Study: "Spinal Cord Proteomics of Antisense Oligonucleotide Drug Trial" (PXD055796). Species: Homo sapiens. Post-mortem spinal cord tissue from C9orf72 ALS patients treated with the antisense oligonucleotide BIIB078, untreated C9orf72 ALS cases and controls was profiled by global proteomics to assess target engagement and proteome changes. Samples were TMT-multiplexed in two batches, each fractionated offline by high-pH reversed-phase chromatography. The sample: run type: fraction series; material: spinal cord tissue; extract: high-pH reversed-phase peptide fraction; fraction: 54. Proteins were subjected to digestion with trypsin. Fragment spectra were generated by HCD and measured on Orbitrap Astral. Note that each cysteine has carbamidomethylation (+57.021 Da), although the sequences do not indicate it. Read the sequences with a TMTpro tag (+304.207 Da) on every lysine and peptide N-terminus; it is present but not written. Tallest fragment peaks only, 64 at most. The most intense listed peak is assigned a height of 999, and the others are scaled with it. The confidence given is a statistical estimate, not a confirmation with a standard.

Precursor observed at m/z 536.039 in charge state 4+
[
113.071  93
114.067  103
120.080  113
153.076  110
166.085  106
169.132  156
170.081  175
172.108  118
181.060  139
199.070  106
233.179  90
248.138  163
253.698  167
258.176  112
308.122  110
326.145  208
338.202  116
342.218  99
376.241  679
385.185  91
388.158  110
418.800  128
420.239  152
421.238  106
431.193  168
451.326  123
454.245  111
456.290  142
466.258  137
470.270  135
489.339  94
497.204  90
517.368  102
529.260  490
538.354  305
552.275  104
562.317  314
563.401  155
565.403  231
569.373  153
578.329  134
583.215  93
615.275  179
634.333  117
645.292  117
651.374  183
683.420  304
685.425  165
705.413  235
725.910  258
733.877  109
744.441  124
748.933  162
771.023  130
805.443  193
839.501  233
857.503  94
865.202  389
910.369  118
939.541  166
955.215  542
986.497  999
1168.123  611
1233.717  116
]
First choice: EQLQQEIEDWSK
Certainty: probable, 90%
Competing matches: -
PTMs: only the fixed ones | Cleavages seen: 5 of 11 | Species: Homo sapiens | Observed mass: 2140.127 Da | Order not shown by the fragments: E1-Q2, Q4-E8, D9-W10
Identified fragments: y(4)^2 at 420.239 | y(1) at 451.326 | y(2) at 538.354 | b(2) at 562.317 | y(9)^2 at 733.877